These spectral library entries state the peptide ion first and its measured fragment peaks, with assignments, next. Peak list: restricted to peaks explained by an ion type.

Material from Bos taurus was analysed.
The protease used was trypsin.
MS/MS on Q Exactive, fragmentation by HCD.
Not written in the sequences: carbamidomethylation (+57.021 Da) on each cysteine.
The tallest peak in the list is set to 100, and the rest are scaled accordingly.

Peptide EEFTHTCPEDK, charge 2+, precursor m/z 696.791
147.113 [50.6] = y1
259.094 [26.3] = b2
262.139 [38.3] = y2
488.237 [46.4] = y4
494.212 [13.1] = y8++
558.735 [16.8] = y9-H2O++
567.744 [40.9] = y9++
626.265 [12.9] = b5-H2O
632.267 [15.5] = y10++
648.261 [22.9] = y5
687.778 [100.0] = p-H2O++
749.309 [39.1] = y6
886.374 [33.9] = y7
887.351 [17.0] = b7-H2O
987.422 [20.5] = y8
1134.489 [14.6] = y9
1246.502 [12.7] = y10-NH3
Confidence in the match: 99%

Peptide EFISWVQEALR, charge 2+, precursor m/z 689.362
159.092 [76.0] = W immonium
249.124 [46.1] = a2
277.118 [52.2] = b2
477.233 [34.6] = b4
542.302 [18.5] = y9-H2O++
616.343 [44.4] = y5
715.410 [67.8] = y6
901.490 [49.4] = y7
988.520 [100.0] = y8
1101.615 [22.9] = y9
Confidence in the match: 99%

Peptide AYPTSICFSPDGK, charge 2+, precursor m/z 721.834
147.113 [40.0] = y1
186.124 [14.7] = y2-H2O
187.108 [11.0] = y2-NH3
204.134 [17.0] = y2
207.112 [37.9] = a2
217.096 [100.0] = b2-H2O
332.163 [21.2] = b3
416.211 [18.1] = y4
447.189 [12.3] = int FSPD
503.247 [11.5] = y5
604.779 [63.1] = y11++
650.325 [16.6] = y6
810.346 [32.7] = y7
1010.454 [27.2] = y9
1111.509 [14.0] = y10
1208.548 [24.0] = y11
Confidence in the match: 99%

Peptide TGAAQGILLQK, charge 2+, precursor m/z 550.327
147.113 [66.0] = y1
159.076 [91.5] = b2
212.103 [16.3] = b3-H2O
230.113 [95.8] = b3
257.159 [14.2] = y2-H2O
258.145 [20.2] = y2-NH3
275.172 [16.0] = y2
301.151 [35.0] = b4
388.254 [35.3] = y3
501.342 [29.4] = y4
671.446 [100.0] = y6
782.477 [41.0] = y7-NH3
799.511 [33.7] = y7
Confidence in the match: 99%

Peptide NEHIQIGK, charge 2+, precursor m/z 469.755
147.113 [100.0] = y1
186.123 [20.8] = y2-H2O
204.134 [63.4] = y2
216.098 [39.7] = a2
226.082 [25.7] = b2-H2O
317.221 [29.5] = y3
348.214 [83.1] = y6++
363.141 [24.0] = b3-H2O
381.151 [29.3] = b3
403.727 [26.7] = y7-H2O++
461.243 [41.2] = p-NH3++
494.237 [25.1] = b4
558.360 [35.3] = y5
622.290 [29.7] = b5
695.419 [48.4] = y6
735.378 [32.4] = b6
Confidence in the match: 99%